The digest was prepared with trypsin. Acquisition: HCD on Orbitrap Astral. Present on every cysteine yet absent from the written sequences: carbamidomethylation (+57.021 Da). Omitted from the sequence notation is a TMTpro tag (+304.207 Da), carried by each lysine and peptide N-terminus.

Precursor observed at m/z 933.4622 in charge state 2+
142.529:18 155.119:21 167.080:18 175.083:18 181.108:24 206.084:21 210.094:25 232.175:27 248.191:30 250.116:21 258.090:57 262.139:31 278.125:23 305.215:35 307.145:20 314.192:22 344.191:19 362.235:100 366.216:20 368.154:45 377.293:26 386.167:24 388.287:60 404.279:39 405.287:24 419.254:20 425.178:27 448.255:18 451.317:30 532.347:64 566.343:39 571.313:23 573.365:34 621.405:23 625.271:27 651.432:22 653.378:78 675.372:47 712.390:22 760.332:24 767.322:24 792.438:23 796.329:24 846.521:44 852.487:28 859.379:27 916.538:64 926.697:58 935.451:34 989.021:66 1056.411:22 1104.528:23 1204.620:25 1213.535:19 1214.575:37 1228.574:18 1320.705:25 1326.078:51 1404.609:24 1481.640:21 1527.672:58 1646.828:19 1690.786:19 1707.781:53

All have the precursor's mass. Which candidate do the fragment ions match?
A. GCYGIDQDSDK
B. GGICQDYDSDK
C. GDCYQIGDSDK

B

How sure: 0.99
Marked peaks: y1 (451.317), y2 (566.343), y3 (653.378), b1 (362.235), b2 (419.254), b6 (935.451), b8 (1213.535), intact tag (305.215)